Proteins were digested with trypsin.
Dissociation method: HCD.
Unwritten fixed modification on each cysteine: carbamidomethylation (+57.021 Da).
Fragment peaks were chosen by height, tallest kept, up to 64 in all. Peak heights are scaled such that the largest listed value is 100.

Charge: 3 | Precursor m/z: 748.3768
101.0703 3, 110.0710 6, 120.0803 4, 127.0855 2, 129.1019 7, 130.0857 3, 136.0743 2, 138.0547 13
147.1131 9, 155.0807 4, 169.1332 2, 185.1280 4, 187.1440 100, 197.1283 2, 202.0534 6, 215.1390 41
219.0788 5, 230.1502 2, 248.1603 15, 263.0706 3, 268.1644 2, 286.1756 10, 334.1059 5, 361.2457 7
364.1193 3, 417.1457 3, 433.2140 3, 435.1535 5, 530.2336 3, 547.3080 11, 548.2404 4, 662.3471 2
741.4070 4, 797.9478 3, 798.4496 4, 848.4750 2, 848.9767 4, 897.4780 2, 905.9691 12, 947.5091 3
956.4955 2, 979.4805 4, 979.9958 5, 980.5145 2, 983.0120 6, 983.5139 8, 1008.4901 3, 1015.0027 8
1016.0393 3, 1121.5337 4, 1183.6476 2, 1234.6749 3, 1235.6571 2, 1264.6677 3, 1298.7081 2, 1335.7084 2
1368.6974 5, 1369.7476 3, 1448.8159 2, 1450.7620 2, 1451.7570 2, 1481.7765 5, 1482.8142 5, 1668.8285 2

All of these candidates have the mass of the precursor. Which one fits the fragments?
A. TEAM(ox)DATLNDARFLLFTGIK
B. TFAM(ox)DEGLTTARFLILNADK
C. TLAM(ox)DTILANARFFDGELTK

Best fit: C
For the b and y ions, the match counts are 1 for A, 1 for B and 15 for C.

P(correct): 0.90
What each peak is: 120.0803 F immonium; 129.1019 y1-H2O; 130.0857 y1-NH3; 147.1131 y1; 185.1280 internal LA; 187.1440 a2; 197.1283 b2-H2O; 215.1390 b2; 219.0788 internal AM(ox); 230.1502 y2-H2O; 248.1603 y2; 263.0706 internal M(ox)D; 268.1644 b3-H2O; 286.1756 b3; 334.1059 internal AM(ox)D; 361.2457 y3; 364.1193 internal M(ox)DT; 433.2140 b4; 435.1535 internal AM(ox)DT; 530.2336 b5-H2O; 547.3080 y5; 548.2404 b5; 662.3471 y6; 797.9478 y14(2+); 798.4496 y14(2+) iso1; 905.9691 y16(2+); 979.4805 y17(2+); 983.0120 y18-CH4SO(2+); 983.5139 y18-CH4SO(2+) iso1; 1015.0027 y18(2+); 1368.6974 y12; 1481.7765 y13